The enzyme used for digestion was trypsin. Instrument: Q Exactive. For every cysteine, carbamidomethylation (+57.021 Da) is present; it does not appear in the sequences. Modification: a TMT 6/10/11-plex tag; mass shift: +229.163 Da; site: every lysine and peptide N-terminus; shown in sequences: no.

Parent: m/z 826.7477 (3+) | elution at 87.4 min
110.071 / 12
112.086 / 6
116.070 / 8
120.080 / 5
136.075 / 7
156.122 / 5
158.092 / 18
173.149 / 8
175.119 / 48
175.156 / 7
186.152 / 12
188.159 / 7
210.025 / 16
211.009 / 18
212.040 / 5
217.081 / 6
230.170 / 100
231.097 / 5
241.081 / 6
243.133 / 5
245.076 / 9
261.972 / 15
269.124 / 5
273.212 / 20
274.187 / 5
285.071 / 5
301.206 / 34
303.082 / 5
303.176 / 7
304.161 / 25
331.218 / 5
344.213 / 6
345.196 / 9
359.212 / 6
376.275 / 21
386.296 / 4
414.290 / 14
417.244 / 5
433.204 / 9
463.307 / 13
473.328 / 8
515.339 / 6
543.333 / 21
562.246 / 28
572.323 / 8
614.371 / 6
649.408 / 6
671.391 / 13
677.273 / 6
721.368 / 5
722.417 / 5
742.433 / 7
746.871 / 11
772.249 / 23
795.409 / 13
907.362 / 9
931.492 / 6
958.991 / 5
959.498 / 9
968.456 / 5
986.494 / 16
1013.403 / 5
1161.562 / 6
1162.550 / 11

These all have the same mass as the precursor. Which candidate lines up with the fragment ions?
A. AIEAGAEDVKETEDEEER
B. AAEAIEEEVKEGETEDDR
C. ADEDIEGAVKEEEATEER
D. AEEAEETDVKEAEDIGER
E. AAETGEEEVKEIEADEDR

Choose A, AIEAGAEDVKETEDEEER.

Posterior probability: 99%
Annotated peaks:
y1 175.119
y2 304.161
y3 433.204
y4 562.246
y5 677.273
y7 907.362
y10^2 746.871
y15^2 968.456
b1 301.206
b2 414.290
b3 543.333
b4 614.371
b5 671.391
b6 742.433
b8 986.494
b14^2 958.991
y1-NH3 158.092
a1 273.212
a2 386.296
a3 515.339
internal ED-CO 217.081
internal ET 231.097
internal IE 243.133
internal ED 245.076
immonium R-NH3 112.086
tag ion 230.170
b14^2 13C 959.498